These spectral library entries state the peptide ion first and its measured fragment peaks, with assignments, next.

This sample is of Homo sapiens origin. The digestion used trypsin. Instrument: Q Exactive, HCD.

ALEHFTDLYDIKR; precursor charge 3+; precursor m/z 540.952
119.049[425]
120.081[5776] (imm. F)
129.102[4875]
130.065[475]
130.087[1459]
131.118[934]
136.076[10000] (imm. Y)
143.118[450]
147.113[2252]
157.134[4351] (a2)
158.093[862] (y1-NH3)
159.092[1213]
171.113[472]
175.119[6123] (y1)
185.129[1320] (b2)
187.108[468]
191.118[869]
196.145[1826]
197.129[2500]
199.180[786]
200.140[795] (y3-NH3(2+))
201.124[1588]
208.653[1477] (y3(2+))
213.087[906]
214.155[1713]
215.139[799]
218.150[1665]
221.105[658]
221.129[1642] (internal FT-CO)
224.140[1021]
228.135[1281]
249.098[1708] (internal EH-H2O)
249.123[928] (internal FT)
267.107[1598] (internal EH)
285.134[445] (internal HF)
303.214[1968] (y2)
326.171[1186]
331.236[952]
347.698[903] (y5(2+))
356.146[430]
379.223[426]
409.220[1517]
416.297[3499] (y3)
451.228[1215] (b4)
501.208[1049] (internal HFTD)
508.288[869]
531.330[4880] (y4)
589.314[468]
590.322[1440]
598.298[1182] (b5)
623.319[1536]
694.388[3235] (y5)
731.344[975]
736.389[432]
737.390[1097]
753.466[946]
806.440[739]
807.466[992] (y6)
814.374[2625] (b7)
837.433[739]
838.435[1639]
927.461[1022] (b8)
1023.544[906] (y8)
1170.614[1000] (y9)
Confidence: 0.99

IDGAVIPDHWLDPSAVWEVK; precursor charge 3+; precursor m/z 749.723
159.092[5962] (imm. W)
171.112[1495]
173.055[1448]
175.119[1896]
183.113[4932]
183.150[1318]
185.092[1199]
185.165[1877]
187.108[7520]
195.076[1371]
198.087[1243]
201.087[1348]
201.123[6655] (a2)
215.103[2524]
216.098[1862]
221.128[1620]
228.134[5259] (internal GAV)
229.118[7109] (b2)
244.093[9048] (internal DGA)
246.181[5132] (y2)
253.092[1277]
256.129[1478] (internal PSA)
260.197[1309]
279.097[1191]
286.139[7773] (b3)
296.151[1152]
311.170[3396]
315.166[1510]
316.129[2322]
325.151[1624]
329.181[2693] (a4)
339.167[1877] (b4-H2O)
343.161[7505] (internal DGAV)
350.145[4780] (internal PDH)
357.174[2571] (b4)
357.214[1698] (y3-H2O)
375.223[1334] (y3)
415.198[1876] (internal WLD)
423.259[1715]
456.244[1854] (b5)
508.230[1482]
536.225[2278] (internal PDHW)
552.255[1744] (internal DHWL)
561.303[4971] (y4)
621.312[1810]
649.310[2094] (internal PDHWL)
670.318[1229] (internal PSAVWE)
692.847[1299]
764.337[5562] (internal PDHWLD)
769.386[1212]
839.917[1947] (y14(2+))
840.410[2267]
849.432[1356]
877.426[1552]
907.490[1875]
915.492[10000] (y8)
1019.454[1300]
1030.516[2769] (y9)
1104.542[1616] (b10)
1118.532[1708]
1143.610[3254] (y10)
1219.581[1141]
1329.685[2583] (y11)
1678.819[2563] (y14)
Confidence: 0.99